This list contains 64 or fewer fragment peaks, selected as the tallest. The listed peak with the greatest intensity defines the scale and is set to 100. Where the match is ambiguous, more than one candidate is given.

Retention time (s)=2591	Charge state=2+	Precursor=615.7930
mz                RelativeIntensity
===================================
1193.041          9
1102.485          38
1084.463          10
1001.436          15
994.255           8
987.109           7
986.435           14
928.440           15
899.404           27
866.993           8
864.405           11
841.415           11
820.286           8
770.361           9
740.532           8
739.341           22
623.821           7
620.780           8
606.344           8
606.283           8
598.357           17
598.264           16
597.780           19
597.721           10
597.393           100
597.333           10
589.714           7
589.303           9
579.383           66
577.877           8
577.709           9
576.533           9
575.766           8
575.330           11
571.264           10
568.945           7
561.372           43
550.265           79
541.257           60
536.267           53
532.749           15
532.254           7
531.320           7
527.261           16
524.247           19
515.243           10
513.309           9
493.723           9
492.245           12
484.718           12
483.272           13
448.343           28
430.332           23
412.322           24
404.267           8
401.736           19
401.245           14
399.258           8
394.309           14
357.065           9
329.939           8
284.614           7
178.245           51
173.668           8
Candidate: KTFDTTFSHF
Conf.: strong
Could also be: none in contention
Modified residues: none | Formula: C58H79N13O17 | Error: -0.2 ppm | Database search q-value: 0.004 | Protein: Nuclear receptor subfamily 1 group I member 2 (NR1I2, O75469) | Protein positions: 160-169 | Species: Homo sapiens
Fragment ions: 492.245 -> b4 | 524.247 -> b9-H2O^2+ | 739.341 -> y6 | 841.415 -> b7 | 928.440 -> b8 | 1001.436 -> y8 | 1102.485 -> y9
Likely interfering peptide: GPMERAGAESIL, 2+, precursor 615.81. Ions: 571.264 -> b5 | 770.361 -> b8 | 899.404 -> b9 | 986.435 -> b10

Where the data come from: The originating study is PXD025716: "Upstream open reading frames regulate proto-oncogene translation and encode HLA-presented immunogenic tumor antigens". Sample organism: Homo sapiens. Digestion: none; peptides measured without protease treatment. Fragmentation by CID.